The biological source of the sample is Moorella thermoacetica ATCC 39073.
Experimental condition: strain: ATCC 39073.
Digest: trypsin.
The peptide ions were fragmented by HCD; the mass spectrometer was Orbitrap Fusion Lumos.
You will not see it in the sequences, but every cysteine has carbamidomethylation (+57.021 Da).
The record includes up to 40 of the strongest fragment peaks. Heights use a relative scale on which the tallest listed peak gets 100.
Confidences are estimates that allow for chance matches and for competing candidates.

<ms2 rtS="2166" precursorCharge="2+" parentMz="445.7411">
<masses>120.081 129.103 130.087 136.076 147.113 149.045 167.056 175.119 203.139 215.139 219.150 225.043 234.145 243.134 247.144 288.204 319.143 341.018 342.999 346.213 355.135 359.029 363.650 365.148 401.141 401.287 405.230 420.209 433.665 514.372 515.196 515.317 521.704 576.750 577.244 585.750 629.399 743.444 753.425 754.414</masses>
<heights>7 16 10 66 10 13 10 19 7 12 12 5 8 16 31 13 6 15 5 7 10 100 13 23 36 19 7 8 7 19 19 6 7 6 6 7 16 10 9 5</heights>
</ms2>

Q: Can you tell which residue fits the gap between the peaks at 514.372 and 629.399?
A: The step is 115.027; aspartate (D) has residue mass 115.027 and matches it.

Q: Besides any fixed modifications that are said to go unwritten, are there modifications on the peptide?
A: Yes, modified as follows: oxidation on M1.

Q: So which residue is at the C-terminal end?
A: Arginine, i.e. R.

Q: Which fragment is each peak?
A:
m/z 175.119: y1 +R
m/z 288.204: y2 +I
m/z 401.287: y3 +L
m/z 514.372: y4 +L
m/z 629.399: y5 +D
m/z 743.444: y6 +N

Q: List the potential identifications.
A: M(+15.99)NDLLIR (almost certain, 99%)

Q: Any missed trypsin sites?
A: None were missed.

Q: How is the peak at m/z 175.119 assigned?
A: m/z 175.119 is y1: the last residue (R), charge 1+.